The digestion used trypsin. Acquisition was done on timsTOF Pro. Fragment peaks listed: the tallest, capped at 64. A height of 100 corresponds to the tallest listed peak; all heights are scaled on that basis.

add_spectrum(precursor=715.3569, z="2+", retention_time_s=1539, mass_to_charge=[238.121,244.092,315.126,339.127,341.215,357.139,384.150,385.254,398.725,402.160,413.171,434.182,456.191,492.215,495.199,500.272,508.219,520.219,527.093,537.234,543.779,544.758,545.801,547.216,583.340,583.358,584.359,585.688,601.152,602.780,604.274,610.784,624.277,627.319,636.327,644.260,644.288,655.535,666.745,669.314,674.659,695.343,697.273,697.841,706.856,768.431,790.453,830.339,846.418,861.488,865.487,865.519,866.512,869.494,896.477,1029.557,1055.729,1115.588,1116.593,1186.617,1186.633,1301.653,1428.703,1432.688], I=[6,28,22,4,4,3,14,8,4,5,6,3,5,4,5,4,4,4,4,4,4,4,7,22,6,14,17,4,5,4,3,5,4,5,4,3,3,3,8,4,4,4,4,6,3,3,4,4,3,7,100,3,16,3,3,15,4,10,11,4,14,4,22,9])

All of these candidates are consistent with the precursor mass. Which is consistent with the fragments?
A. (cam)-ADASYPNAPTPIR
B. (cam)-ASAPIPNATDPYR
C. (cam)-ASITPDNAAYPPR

A
Match counts for b and y ions: 10 for A, 1 for B and 1 for C.

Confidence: strong, 85%
Peak assignments:
- y3, 385.254
- y5, 583.358
- y7, 768.431
- y8, 865.487
- y10, 1115.588
- y11, 1186.617
- y12, 1301.653
- b2, 244.092
- b3, 315.126
- b4, 402.160
- b4-H2O, 384.150
- b5-H2O, 547.216
- b6-H2O, 644.260
- b8-NH3, 830.339
- y10 13C, 1116.593